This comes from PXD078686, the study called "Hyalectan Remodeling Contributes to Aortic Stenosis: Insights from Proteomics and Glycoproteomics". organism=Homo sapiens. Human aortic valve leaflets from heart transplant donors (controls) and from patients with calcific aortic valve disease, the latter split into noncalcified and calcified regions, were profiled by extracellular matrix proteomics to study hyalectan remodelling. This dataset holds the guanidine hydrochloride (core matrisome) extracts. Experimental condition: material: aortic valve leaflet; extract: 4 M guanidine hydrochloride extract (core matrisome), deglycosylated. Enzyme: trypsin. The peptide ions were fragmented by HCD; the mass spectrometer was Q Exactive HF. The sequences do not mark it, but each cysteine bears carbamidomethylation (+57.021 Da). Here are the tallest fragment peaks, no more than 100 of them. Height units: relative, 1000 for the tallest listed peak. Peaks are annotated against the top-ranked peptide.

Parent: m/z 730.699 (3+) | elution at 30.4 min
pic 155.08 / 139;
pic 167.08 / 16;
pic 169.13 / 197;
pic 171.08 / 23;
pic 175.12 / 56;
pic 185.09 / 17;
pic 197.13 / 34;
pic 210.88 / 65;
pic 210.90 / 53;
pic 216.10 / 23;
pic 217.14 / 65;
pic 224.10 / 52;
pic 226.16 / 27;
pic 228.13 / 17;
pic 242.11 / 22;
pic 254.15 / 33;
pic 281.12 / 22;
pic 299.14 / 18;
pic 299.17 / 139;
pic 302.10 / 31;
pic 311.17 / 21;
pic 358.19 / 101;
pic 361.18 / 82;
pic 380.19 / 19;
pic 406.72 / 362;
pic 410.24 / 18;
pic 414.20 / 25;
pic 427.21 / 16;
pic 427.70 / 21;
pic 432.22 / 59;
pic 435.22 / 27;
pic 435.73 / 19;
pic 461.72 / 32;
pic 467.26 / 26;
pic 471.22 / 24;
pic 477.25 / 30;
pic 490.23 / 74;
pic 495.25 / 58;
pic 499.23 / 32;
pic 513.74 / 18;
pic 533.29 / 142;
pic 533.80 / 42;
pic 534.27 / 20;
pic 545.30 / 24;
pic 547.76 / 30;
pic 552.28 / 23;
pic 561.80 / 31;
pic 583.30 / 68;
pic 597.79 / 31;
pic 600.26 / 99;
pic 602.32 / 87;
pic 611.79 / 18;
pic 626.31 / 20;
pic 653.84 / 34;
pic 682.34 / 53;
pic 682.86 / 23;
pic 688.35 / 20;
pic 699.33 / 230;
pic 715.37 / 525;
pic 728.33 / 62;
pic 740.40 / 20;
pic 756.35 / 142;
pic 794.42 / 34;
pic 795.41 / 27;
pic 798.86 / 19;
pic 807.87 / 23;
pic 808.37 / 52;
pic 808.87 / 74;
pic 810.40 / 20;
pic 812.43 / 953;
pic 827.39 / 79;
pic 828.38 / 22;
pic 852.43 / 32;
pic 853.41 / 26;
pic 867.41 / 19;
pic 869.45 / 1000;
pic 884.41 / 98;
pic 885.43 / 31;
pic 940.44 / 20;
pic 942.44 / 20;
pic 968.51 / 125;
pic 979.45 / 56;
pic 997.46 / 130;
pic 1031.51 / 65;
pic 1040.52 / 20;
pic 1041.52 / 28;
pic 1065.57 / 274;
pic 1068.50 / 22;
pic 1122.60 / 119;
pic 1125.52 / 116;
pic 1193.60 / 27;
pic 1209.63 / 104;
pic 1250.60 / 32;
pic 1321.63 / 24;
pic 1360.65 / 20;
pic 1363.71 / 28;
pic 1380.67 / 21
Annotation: 175.12 = y1 +R, 361.18 = y3 +GE, 432.22 = y4 +A, 545.30 = y5 +L, 602.32 = y6 +G, 715.37 = y7 +P[Oxidation], 358.19 = y7^2, 812.43 = y8 +P, 406.72 = y8^2, 869.45 = y9 +G, 435.22 = y9^2, 968.51 = y10 +V, 1065.57 = y11 +P, 533.29 = y11^2, 1122.60 = y12 +G, 561.80 = y12^2, 1209.63 = y13 +S, 653.84 = y14^2 +P, 682.34 = y15^2 +G, 1031.51 = y22^2, 242.11 = b3 +GAP[Oxidation], 299.14 = b4 +G, 728.33 = b8, 827.39 = b9 +V, 414.20 = b9^2, 884.41 = b10 +G, 1068.50 = b12 +PS, 1125.52 = b13 +G, 611.79 = b14^2 +P, 1321.63 = b15 +V, 794.42 = y8-18, 795.41 = y8-17, 852.43 = y9-17, 224.10 = b3-18, 281.12 = b4-18, 1360.65 = b16-18, 155.08 = int GP, 169.13 = int PV-28, 171.08 = int P[Oxidation]G, 185.09 = int AP[Oxidation], 197.13 = int PV, 254.15 = int VGP, 299.17 = int P[Oxidation]GK, 302.10 = int DGE, 311.17 = int GPVG, 471.22 = int P[Oxidation]GKDG, 495.25 = int PSGPVG, 600.26 = int P[Oxidation]GKDGE
Putative peptide: GAP[Oxidation]GKDGEVGPSGPVGPP[Oxidation]GLAGER
Confidence: probable
Next best: none close
Chemical formula: C92H148N28O34 | Calculated monoisotopic mass: 2189.0713 Da | Intensity explained: 75% | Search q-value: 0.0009 | Protein's organism: Homo sapiens | Observed mass: 2189.075 Da | Order taken from the database: G1-A2, K5-E8, G22-E23